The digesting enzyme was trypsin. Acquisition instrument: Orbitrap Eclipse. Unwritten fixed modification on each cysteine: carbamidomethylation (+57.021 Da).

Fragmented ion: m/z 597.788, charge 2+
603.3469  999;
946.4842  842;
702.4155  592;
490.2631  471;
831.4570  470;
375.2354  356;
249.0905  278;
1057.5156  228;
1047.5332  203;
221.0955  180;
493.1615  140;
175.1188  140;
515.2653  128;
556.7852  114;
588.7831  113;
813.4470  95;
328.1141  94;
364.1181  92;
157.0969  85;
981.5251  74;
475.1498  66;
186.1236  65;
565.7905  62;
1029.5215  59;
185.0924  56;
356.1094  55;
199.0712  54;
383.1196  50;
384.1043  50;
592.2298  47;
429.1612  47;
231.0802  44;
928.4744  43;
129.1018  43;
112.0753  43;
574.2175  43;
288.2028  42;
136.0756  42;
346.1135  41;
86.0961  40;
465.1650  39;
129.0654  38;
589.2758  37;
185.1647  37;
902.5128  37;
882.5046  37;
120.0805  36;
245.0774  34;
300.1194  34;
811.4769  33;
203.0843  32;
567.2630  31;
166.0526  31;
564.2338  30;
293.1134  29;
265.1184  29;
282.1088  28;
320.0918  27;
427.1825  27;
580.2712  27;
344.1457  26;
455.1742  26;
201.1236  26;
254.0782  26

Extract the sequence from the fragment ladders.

Since the precursor at m/z 597.788 has charge 2+, its neutral mass is 1193.561 Da.

For the y series, read from the C-terminus and start from water plus a proton (19.018):
y1 175.1188: +156.1010 = R
y2 288.2028: +113.0840 = L/I
y3 375.2354: +87.0326 = S
y4 490.2631: +115.0277 = D
y5 603.3469: +113.0838 = L/I
y6 702.4155: +99.0686 = V
y7 831.4570: +129.0415 = E
y8 946.4842: +115.0272 = D
y9 1047.5332: +101.0490 = T
From the last y ion to the whole peptide (MH+): 147.04 = M(+15.99)

b ions read from the N-terminal end; the starting point is a proton (1.007):
b2 249.0905: +248.0832 = a gap that fits M(+15.99) + T (order open)
b3 364.1181: +115.0276 = D
b4 493.1615: +129.0434 = E
b5 592.2298: +99.0683 = V

The assignment is M(ox)TDEVLDSIR, and calculation gives its mass as 1193.560 Da. Telling L from I takes more than these masses.

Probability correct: 99%
Interpreted peaks: 175.1188 y1 | 288.2028 y2 | 375.2354 y3 | 490.2631 y4 | 603.3469 y5 | 702.4155 y6 | 831.4570 y7 | 946.4842 y8 | 1047.5332 y9 | 249.0905 b2 | 364.1181 b3 | 493.1615 b4 | 592.2298 b5 | 813.4470 y7-H2O | 928.4744 y8-H2O | 1029.5215 y9-H2O | 515.2653 y9-H2O 2+ | 185.0924 b2-CH4SO | 231.0802 b2-H2O | 300.1194 b3-CH4SO | 429.1612 b4-CH4SO | 475.1498 b4-H2O | 574.2175 b5-H2O | 221.0955 a2 | 465.1650 a4 | 564.2338 a5 | 565.7905 prec-CH4SO 2+ | 588.7831 prec-H2O 2+ | 589.2758 prec-NH3 2+ | 201.1236 internal-SI | 245.0774 internal-DE | 344.1457 internal-DEV | 86.0961 imm. L/I